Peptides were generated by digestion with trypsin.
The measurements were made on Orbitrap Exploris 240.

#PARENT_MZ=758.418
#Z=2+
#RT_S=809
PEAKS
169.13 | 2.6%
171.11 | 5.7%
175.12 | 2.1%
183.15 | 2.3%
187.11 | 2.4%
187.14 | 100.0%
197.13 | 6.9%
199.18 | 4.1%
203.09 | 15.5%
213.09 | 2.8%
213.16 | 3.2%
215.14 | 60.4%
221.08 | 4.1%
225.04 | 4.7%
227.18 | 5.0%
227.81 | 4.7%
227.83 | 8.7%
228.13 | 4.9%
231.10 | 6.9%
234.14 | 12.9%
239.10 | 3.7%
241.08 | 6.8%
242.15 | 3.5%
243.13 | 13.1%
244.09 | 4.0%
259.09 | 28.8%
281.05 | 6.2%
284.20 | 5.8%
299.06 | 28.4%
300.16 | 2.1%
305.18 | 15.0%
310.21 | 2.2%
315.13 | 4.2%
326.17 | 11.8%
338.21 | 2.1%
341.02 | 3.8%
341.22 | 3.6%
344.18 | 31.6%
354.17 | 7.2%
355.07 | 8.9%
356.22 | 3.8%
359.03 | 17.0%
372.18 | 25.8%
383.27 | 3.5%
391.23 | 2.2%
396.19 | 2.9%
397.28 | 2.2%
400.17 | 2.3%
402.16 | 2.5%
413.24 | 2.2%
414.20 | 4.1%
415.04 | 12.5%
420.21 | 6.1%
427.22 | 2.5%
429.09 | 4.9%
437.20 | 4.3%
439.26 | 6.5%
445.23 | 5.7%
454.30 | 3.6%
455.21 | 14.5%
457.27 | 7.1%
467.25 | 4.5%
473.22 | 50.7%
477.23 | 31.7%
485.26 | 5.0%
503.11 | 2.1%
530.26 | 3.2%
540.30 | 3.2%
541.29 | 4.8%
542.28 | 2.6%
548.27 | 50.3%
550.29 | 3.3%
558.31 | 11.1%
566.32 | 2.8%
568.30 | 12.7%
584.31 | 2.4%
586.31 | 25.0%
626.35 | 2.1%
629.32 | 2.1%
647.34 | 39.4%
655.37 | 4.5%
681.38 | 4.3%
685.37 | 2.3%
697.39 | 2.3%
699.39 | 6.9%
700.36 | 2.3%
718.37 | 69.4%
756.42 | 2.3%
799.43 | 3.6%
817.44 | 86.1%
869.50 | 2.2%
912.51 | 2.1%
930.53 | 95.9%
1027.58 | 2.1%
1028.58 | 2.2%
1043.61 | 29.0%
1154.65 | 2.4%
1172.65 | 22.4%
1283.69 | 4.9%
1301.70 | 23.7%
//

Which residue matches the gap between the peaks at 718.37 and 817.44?
Gap 99.07: valine (V), residue mass 99.07.

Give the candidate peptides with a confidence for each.
TLEEIIVAVAGDASK - confident

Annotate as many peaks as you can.
171.11 = int VA; 187.14 = a2; 197.13 = b2-H2O; 199.18 = int II-CO; 213.16 = int IV; 215.14 = b2; 227.18 = int II; 228.13 = int VAG; 231.10 = int EE-CO; 234.14 = y2; 241.08 = int EE-H2O; 242.15 = int AVA; 243.13 = int LE; 244.09 = int AGD; 259.09 = int EE; 284.20 = int IVA; 305.18 = y3; 315.13 = int AGDA; 326.17 = b3-H2O; 338.21 = int EII-H2O; 341.22 = int VAVA; 344.18 = b3; 354.17 = int LEE-H2O; 356.22 = int EII; 372.18 = int LEE; 383.27 = int IVAV; 397.28 = int IIVA; 420.21 = y4; 445.23 = a4; 455.21 = b4-H2O; 473.22 = b4; 477.23 = y5; 485.26 = int LEEI; 530.26 = y6-H2O; 548.27 = y6; 558.31 = a5; 568.30 = b5-H2O; 586.31 = b5; 629.32 = y7-H2O; 647.34 = y7; 681.38 = b6-H2O; 699.39 = b6; 700.36 = y8-H2O; 718.37 = y8; 799.43 = y9-H2O; 817.44 = y9; 869.50 = b8; 912.51 = y10-H2O; 930.53 = y10; 1043.61 = y11; 1154.65 = y12-H2O; 1172.65 = y12; 1283.69 = y13-H2O; 1301.70 = y13

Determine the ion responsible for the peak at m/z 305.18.
The annotation at m/z 305.18 is y3, which stands for the last 3 residues (ASK), charge 1+.

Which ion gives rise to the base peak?
mz=187.14; ion=a2; description=the first 2 residues (TL), charge 1+, minus CO